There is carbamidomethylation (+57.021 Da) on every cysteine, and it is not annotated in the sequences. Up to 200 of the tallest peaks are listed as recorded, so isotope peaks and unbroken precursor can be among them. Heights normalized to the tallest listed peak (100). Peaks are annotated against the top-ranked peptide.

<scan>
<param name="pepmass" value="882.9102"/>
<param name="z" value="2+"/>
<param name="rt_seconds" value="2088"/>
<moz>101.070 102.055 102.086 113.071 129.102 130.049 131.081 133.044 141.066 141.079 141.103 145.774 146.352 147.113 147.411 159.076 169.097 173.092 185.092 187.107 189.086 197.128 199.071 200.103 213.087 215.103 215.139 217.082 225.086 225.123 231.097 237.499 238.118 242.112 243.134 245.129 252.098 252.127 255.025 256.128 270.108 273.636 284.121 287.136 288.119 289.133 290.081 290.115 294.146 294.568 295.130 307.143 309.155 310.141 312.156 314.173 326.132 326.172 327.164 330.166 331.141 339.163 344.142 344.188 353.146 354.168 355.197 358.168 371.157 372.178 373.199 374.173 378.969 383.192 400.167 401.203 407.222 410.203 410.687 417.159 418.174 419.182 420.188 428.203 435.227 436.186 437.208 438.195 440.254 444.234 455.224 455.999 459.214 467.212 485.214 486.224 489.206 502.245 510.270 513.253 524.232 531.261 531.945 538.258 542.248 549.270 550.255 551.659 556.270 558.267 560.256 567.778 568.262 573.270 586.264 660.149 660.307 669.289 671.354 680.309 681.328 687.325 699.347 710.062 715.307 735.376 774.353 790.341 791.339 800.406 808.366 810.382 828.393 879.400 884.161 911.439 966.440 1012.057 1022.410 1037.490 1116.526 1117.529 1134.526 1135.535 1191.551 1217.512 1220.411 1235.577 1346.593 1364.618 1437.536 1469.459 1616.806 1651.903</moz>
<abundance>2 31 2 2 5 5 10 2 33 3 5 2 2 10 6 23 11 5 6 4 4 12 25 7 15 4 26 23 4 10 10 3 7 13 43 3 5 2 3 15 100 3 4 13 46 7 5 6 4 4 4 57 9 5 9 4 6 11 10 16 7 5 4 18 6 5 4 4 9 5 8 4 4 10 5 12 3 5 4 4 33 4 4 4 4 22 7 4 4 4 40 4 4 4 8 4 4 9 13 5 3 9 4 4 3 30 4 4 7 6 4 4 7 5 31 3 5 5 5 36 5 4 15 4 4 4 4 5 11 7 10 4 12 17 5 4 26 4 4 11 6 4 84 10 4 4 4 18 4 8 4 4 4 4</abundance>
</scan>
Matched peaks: 101.070: imm. Q, 102.055: imm. E, 129.102: y1-H2O+, 131.081: a2+, 133.044: imm. C(cam), 141.066: b2-H2O+, 141.103: internal-PA-CO, 147.113: y1+, 159.076: b2+, 169.097: internal-PA, 189.086: internal-SE-CO, 199.071: internal-SE-H2O, 200.103: internal-AQ, 213.087: internal-ET-H2O, 215.139: internal-EL-CO, 217.082: internal-SE, 225.123: internal-EL-H2O, 231.097: internal-ET, 238.118: internal-PAS-H2O, 243.134: internal-EL, 245.129: internal-ML, 256.128: internal-PAS, 270.108: b3-H2O+, 287.136: internal-SAQ, 288.119: b3+, 289.133: y2-H2O+, 290.081: internal-EC, 290.115: y2-NH3+, 307.143: y2+, 312.156: internal-SEL-H2O, 327.164: internal-PASA, 330.166: internal-SEL, 331.141: internal-AQM, 354.168: internal-ELE-H2O, 372.178: internal-ELE, 374.173: internal-MLE, 383.192: b4-H2O+, 401.203: b4+, 418.174: y3-H2O+, 436.186: y3+, 455.224: internal-PASAQ, 531.261: y4-H2O+, 549.270: y4+, 586.264: internal-PASAQM, 680.309: y5+, 791.339: y6-NH3+, 808.366: y6+, 879.400: y7+, 966.440: y8+, 1116.526: y10-H2O+, 1117.529: y10-H2O+ isotope, 1134.526: y10+, 1135.535: y10+ isotope, 1235.577: y11+, 1364.618: y12+
Ranking:
* ASELETPASAQMLECK: high, 99%
Mods: only the fixed ones
Molecular formula: C72H121N19O28S2
Precursor mass error: -0.6 ppm
Explained intensity: 67%
Neutral mass: 1763.806 Da
Stretches of unproven order: A1-S2, P7-A8

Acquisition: Sample details: run type: standard. Fragmentation used: HCD. Origin: chemical peptide synthesis.